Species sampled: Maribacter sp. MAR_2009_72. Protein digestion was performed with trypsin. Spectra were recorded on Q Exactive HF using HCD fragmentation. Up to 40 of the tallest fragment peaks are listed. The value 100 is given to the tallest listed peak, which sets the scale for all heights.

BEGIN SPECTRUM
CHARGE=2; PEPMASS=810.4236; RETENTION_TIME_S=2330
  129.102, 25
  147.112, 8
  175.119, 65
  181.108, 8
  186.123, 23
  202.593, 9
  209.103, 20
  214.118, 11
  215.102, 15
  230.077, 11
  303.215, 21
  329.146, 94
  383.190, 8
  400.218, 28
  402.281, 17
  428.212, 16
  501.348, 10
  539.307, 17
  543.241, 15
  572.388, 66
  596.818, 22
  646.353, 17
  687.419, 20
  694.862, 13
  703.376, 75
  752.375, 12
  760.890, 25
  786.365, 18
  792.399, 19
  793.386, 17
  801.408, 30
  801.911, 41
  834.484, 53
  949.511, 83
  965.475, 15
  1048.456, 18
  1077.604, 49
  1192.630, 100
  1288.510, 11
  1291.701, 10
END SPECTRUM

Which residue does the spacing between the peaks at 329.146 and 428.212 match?
The distance between the peaks is 99.066, which fits the residue mass of valine (V), 99.068.

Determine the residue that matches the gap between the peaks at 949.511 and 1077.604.
Gap 128.093: lysine (K), residue mass 128.095.

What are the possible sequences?
1. VDNVDKDFDAVVKR, 0.99

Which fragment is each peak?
[(175.119, "y1+"), (303.215, "y2+"), (402.281, "y3+"), (501.348, "y4+"), (572.388, "y5+"), (687.419, "y6+"), (834.484, "y7+"), (949.511, "y8+"), (1077.604, "y9+"), (539.307, "y9++"), (1192.630, "y10+"), (596.818, "y10++"), (1291.701, "y11+"), (646.353, "y11++"), (703.376, "y12++"), (760.890, "y13++"), (215.102, "b2+"), (329.146, "b3+"), (428.212, "b4+"), (543.241, "b5+"), (786.365, "b7+"), (1048.456, "b9+"), (694.862, "y12-NH3++"), (752.375, "y13-NH3++"), (400.218, "a4+"), (801.408, "precursor-H2O++"), (801.911, "precursor-NH3++"), (186.123, "internal-NV-CO"), (214.118, "internal-NV"), (230.077, "internal-DN")]